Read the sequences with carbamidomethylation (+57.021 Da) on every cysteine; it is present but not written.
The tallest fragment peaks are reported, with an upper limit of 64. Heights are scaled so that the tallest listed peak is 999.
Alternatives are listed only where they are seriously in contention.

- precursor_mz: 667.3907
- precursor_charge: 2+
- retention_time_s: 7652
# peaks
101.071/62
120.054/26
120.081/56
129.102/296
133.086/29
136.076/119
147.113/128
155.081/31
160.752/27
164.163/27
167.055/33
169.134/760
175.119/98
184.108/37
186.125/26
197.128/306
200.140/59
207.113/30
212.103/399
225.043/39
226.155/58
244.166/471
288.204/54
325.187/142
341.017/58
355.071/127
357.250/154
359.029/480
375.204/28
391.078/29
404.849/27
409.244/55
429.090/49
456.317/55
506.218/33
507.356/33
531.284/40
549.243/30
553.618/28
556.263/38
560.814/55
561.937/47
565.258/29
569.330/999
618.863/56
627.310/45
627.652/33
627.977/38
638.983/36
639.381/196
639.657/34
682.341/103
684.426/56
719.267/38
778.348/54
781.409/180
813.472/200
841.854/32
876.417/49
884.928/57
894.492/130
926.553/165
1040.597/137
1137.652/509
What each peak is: y1-H2O+ (129.102) | y1+ (147.113) | a2+ (169.134) | internal-PN-CO (184.108) | b2+ (197.128) | internal-PN (212.103) | y2-H2O+ (226.155) | y2+ (244.166) | internal-PNI (325.187) | y3+ (357.250) | y4+ (456.317) | y10-NH3++ (560.814) | y10++ (569.330) | y11++ (618.863) | internal-PNIEEV (682.341) | y6+ (684.426) | y7+ (813.472) | y8+ (926.553) | y9+ (1040.597) | y10+ (1137.652)
ID: PVPNIEEVVLPK (confidence 0.99)
Elemental formula: C62H104N14O18
Precursor mass error: +1.2 ppm
Share of listed intensity explained: 65%
Cleavages seen: 10 of 11
Protein: SWI/SNF complex subunit SMARCC1 (SMARCC1, Q92922)
Location: 376-387
Protein's organism: Homo sapiens
Observed mass: 1332.767 Da
Stretches of unproven order: E7-V8

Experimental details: Source species: Homo sapiens. Sample details: strain: K562; material: nuclear fraction; extract: total protein; method: nanoLC-MS/MS Q Exactive Plus, data-dependent. Tandem mass spectra were obtained by HCD.